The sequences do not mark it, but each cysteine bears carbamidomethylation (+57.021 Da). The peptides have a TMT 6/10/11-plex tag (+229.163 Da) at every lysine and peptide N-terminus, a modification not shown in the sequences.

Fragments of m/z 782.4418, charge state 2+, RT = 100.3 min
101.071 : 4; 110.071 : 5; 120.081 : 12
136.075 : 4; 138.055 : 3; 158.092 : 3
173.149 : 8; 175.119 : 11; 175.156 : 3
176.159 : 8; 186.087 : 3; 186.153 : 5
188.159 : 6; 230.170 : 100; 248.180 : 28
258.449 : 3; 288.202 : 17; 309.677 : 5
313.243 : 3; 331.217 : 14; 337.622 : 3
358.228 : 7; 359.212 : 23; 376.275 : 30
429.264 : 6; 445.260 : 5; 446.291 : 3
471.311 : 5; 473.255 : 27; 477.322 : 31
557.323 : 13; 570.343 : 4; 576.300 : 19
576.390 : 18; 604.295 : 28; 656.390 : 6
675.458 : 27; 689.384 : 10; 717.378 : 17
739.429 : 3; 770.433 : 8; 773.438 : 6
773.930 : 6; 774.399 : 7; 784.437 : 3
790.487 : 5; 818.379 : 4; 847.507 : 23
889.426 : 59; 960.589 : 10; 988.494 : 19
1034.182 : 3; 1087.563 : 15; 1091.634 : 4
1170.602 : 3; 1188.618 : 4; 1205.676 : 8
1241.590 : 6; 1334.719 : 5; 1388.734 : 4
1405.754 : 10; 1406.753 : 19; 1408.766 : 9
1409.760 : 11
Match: ENMLGDVVTK
P(correct): 0.99
Mods: only the fixed ones | Molecular formula: C62[13C]8H120N14[15N]2O21S | Calculated mass: 1562.8744 Da | Share of listed intensity explained: 66% | Bond coverage: 9 of 9 | Neutral mass: 1562.869 Da | Order not shown by the fragments: none
Assignments:
376.275 → y1
477.322 → y2
576.390 → y3
675.458 → y4
790.487 → y5
847.507 → y6
960.589 → y7
1091.634 → y8
1205.676 → y9
359.212 → b1
473.255 → b2
604.295 → b3
717.378 → b4
774.399 → b5
889.426 → b6
988.494 → b7
1087.563 → b8
1188.618 → b9
1170.602 → b9-H2O
331.217 → a1
445.260 → a2
576.300 → a3
689.384 → a4
773.438 → precursor-H2O 2+
773.930 → precursor-NH3 2+
230.170 → whole tag

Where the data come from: The sample originates from Mus musculus. Experimental condition: material: primary lung fibroblasts; tmt channels: control, hypoosmotic, hyperosmotic, low temperature, high temperature (duplicates) mixed in one run. Digest: trypsin. Measured on Q Exactive (HCD).